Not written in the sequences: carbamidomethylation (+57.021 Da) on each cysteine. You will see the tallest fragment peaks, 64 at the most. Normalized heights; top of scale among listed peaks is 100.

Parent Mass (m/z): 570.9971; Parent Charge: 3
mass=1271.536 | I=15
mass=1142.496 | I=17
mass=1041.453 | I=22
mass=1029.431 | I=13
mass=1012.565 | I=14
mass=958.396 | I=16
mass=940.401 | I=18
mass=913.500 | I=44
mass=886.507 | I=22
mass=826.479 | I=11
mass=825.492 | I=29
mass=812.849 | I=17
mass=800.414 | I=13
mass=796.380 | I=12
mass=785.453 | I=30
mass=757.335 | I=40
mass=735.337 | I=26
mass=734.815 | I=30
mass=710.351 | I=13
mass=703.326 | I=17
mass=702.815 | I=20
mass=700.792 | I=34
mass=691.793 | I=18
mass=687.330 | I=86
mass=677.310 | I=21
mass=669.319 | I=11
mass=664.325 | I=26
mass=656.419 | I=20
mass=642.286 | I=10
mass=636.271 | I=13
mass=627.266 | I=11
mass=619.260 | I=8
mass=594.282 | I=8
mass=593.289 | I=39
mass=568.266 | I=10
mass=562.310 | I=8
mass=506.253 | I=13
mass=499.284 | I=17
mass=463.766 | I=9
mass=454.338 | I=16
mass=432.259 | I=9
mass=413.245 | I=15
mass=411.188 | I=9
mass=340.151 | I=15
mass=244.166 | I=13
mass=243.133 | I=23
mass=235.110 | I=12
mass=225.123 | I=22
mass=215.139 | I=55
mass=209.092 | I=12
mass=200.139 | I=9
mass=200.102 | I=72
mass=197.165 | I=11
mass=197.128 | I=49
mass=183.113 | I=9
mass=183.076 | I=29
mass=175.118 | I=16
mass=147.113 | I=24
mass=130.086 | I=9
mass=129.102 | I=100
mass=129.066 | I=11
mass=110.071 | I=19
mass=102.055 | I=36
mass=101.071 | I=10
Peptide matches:
1. RIITTAETPTKPSAPK	strong, 85%
Mods: none
Molecular formula: C75H131N21O24
Calculated mass: 1709.9676 Da
Mass error: +1.1 ppm
Explained intensity: 23%
Backbone bonds with an ion: 6 of 15
Precursor neutral mass: 1709.969 Da
Cleavage: one end was not made by the enzyme
Residues the ladder does not order: R1-A6, P9-K11, P12-A14
Peak assignments: immonium E at 102.055; y1-H2O at 129.102; y1-NH3 at 130.086; y1 at 147.113; y2 at 244.166; y8 2+ at 413.245; y9 2+ at 463.766; y5 at 499.284; b6 at 656.419; b7 at 785.453; y8 at 825.492; b8 at 886.507

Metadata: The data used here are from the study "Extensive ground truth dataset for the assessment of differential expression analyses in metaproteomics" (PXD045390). The enzyme used for digestion was trypsin. Acquisition details: instrument Orbitrap Exploris 480, fragmentation HCD.